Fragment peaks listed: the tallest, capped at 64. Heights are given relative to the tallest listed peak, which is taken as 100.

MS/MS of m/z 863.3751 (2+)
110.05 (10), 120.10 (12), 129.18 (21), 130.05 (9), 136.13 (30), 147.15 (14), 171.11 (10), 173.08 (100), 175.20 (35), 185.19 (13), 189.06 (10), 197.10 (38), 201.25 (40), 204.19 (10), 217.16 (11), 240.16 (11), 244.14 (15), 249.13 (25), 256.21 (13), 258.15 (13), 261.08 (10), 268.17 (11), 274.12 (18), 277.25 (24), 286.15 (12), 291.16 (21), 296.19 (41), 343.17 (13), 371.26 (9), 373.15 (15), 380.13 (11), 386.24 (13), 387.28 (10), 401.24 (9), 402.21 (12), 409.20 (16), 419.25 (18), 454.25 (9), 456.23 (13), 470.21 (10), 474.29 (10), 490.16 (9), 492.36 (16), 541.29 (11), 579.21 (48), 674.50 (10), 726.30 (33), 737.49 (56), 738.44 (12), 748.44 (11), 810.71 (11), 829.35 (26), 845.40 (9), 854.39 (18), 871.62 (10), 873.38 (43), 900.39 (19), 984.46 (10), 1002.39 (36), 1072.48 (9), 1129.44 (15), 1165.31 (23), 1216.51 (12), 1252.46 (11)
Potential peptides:
1. SLGDTSYEFFC[Carbamidomethyl]QSGK (prob. 0.99)
Elemental formula: C75H108N18O27S
Calculated mass: 1724.7352 Da
Precursor error: +0.3 ppm
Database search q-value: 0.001
Measured neutral mass: 1724.736 Da
Explained peaks: y1 +K (147.15), y2 +G (204.19), y3 +S (291.16), y4 +Q (419.25), y5 +C[Carbamidomethyl] (579.21), y6 +F (726.30), y7 +F (873.38), y8 +E (1002.39), y10 +SY (1252.46), b2 +SL (201.25), b3 +G (258.15), b4 +D (373.15), b5 +T (474.29), y1-18 (129.18), y3-17 (274.12), y4-18 (401.24), y4-17 (402.21), y8-18 (984.46), b3-18 (240.16), b5-18 (456.23), b10-18 (1129.44), a2 (173.08), precursor-18^2 (854.39), imm. F (120.10), imm. Y (136.13)

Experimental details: Source species: Salmonella phage SPN3US. Experimental condition: material: cells; medium: M9CA medium with glucose. Peptides were produced with trypsin as the protease. The peptides were measured on Orbitrap Fusion Lumos. Fragment masses are of low resolution, good to about 0.5 m/z.